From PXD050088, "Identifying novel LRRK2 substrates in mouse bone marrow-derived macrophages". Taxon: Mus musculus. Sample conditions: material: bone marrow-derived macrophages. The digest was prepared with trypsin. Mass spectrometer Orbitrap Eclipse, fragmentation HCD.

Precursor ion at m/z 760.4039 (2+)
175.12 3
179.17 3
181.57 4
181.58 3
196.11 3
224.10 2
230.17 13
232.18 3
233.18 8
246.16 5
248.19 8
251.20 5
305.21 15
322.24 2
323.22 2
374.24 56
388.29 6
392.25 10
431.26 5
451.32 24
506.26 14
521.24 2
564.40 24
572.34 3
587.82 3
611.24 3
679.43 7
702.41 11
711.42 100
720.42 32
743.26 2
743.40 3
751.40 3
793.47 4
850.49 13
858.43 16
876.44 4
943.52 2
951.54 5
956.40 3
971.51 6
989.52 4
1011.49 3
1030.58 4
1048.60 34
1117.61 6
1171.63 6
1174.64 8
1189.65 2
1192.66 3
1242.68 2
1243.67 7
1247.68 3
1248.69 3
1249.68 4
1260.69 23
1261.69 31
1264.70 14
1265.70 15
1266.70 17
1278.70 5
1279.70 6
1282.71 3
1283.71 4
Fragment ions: [(451.32, "y1"), (564.40, "y2"), (679.43, "y3"), (793.47, "y4"), (850.49, "y5"), (951.54, "y6"), (1048.60, "y7"), (956.40, "b6"), (1030.58, "y7-H2O"), (572.34, "b3-H3PO4"), (743.40, "b5-H3PO4"), (858.43, "b6-H3PO4"), (971.51, "b7-H3PO4"), (711.42, "parent-H3PO4++"), (751.40, "parent-H2O++"), (305.21, "intact tag")]
What it could be: {"[+304.2071]-S[+79.9663]PTGNDLK[+304.2071]": "secure"}
Modifications: a TMTpro tag on the N-terminus, phosphorylation on S1 and a TMTpro tag on K8 | Chemical formula: C50[13C]14H109N12[15N]4O23P | Error: -0.5 ppm | Backbone bonds with an ion: 7 of 7 | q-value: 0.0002 | From protein: Sciellin (Scel, Q9EQG3) | Position in protein: 10-17 | Species: Mus musculus | Observed mass: 1518.793 Da | Stretches of unproven order: none